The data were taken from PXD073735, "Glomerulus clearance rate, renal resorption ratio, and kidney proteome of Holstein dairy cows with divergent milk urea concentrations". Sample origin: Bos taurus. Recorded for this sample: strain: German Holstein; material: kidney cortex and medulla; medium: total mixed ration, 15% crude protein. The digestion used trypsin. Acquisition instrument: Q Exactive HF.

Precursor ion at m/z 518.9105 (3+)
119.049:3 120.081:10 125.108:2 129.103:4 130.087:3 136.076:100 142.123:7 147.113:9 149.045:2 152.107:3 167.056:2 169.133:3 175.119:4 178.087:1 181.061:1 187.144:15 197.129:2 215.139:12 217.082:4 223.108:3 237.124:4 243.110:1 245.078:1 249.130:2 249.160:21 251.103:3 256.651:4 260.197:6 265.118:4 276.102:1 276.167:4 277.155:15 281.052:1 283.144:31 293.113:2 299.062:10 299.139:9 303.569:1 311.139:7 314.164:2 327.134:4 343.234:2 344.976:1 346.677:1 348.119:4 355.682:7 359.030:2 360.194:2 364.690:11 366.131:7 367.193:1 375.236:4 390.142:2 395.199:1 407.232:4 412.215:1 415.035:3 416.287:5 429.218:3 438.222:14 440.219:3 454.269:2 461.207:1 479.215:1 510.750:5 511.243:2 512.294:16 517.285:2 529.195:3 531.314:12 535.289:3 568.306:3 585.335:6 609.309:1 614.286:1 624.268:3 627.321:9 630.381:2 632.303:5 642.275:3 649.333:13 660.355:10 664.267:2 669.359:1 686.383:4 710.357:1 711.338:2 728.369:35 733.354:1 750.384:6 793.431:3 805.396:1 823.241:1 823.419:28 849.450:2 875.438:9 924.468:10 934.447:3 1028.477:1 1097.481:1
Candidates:
* IYYSDYTNQM[Oxidation]IK (secure, 99%)
Modifications: oxidation on M10
Chemical formula: C70H103N15O23S
Precursor mass error: +1.6 ppm
Backbone bonds with an ion: 10 of 11
Protein match: Low-density lipoprotein receptor-related protein 2 (LRP2, F1N6H1)
Organism: Bos taurus
Precursor neutral mass: 1553.710 Da
Peak identities:
- 129.103: y1-H2O
- 130.087: y1-NH3
- 136.076: imm. Y
- 147.113: y1
- 249.160: a2
- 260.197: y2
- 277.155: b2
- 343.234: y3-CH4SO
- 348.119: internal-YSD-H2O
- 366.131: internal-YSD
- 390.142: internal-NQM[Oxidation]
- 407.232: y3
- 440.219: b3
- 529.195: internal-YYSD
- 535.289: y4
- 585.335: y5-CH4SO
- 614.286: a5
- 624.268: b5-H2O
- 632.303: y5-NH3
- 642.275: b5
- 649.333: y5
- 686.383: y6-CH4SO
- 733.354: y6-NH3
- 750.384: y6
- 849.450: y7-CH4SO
- 1028.477: y8
- 1097.481: y9-H2O